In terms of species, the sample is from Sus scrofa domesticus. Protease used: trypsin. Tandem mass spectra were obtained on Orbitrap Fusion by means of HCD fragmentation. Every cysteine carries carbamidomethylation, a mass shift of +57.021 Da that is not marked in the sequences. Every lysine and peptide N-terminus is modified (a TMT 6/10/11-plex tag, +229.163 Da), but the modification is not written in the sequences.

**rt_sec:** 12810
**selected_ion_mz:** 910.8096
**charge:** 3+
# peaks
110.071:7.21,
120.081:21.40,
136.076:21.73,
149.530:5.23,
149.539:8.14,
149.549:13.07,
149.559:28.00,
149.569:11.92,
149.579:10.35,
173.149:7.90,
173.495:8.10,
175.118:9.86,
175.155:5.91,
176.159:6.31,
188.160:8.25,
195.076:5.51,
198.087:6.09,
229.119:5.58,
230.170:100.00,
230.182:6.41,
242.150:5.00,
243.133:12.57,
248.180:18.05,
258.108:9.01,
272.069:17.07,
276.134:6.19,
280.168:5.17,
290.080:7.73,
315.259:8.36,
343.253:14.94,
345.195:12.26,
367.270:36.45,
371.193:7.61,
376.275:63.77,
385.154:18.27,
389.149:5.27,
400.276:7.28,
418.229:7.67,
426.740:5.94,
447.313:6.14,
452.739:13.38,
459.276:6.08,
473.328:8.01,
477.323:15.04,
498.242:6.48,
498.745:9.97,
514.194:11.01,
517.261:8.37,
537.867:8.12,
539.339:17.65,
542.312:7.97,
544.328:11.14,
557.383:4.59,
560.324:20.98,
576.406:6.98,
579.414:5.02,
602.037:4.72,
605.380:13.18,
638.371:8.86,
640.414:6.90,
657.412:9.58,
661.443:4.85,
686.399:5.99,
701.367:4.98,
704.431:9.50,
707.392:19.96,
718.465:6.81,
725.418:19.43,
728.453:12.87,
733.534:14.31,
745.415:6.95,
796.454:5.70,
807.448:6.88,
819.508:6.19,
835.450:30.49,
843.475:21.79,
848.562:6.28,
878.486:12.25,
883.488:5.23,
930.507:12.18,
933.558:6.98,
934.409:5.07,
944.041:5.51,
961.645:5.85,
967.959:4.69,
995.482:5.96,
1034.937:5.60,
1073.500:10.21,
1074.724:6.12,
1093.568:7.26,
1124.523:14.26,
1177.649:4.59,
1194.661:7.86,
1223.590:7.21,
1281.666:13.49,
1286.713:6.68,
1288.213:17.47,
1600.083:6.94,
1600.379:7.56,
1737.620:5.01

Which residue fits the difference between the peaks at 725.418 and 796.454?
A gap of 71.036 fits alanine (A), residue mass 71.037.

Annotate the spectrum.
y1 376.275; y2 539.339; y3 725.418; y4 796.454; y5 883.488; y9 1281.666; b3 459.276; b4 560.324; b5 707.392; b6 835.450; b7 995.482; b8 1124.523; b9 1223.590; y11-H2O^2 745.415; b4-H2O 542.312; internal CEV 389.149; Imm-F 120.081; Imm-Y 136.076; cleaved tag 230.170

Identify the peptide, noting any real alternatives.
1. ASATFQCEVLLPATESAWYK	99%
Likely co-fragmented peptide: LGGSLADSYLDEGFLLDKK [z=3] - b2 400.276; b4 544.328; b5 657.412; b6 728.453; y2 733.534; b7 843.475; y3 848.562; b8 930.507; y4 961.645; y5 1074.724; b9 1093.568